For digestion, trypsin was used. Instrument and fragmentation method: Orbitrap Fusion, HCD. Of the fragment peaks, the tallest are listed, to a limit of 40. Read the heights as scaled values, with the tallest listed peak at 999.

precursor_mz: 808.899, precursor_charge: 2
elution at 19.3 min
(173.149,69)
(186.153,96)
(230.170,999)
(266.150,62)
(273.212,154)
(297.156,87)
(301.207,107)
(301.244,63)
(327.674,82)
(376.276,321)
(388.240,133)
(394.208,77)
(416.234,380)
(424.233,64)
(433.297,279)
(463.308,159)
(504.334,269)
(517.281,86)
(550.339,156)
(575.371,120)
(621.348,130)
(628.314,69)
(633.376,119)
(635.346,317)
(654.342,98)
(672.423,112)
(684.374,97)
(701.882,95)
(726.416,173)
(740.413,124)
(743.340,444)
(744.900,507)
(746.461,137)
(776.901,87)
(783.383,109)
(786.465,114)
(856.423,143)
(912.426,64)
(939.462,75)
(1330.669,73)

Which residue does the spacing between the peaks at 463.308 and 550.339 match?
A gap of 87.031 fits serine (S), residue mass 87.032.

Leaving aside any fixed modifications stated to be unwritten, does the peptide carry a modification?
Yes, record a TMT 6/10/11-plex tag on the N-terminus, oxidation on M3, oxidation on M7 and a TMT 6/10/11-plex tag on K10.

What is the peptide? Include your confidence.
(tmt)-ADM(ox)EDLM(ox)SSK(tmt) (prob. 98%)

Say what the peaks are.
230.170 (intact tag) | 273.212 (a1) | 301.207 (b1) | 376.276 (y1) | 388.240 (a2) | 416.234 (b2) | 463.308 (y2) | 550.339 (y3) | 628.314 (b4-CH4SO) | 633.376 (y4-CH4SO) | 743.340 (b5-CH4SO) | 746.461 (y5-CH4SO) | 776.901 (p-CH4SO++) | 856.423 (b6-CH4SO)

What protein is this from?
Myosin-10 (Myh10, Q9JLT0), residues 1511 to 1520.

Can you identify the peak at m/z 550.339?
m/z 550.339 represents y3, namely the last 3 residues (SSK), charge 1+.

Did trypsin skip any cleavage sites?
There are none.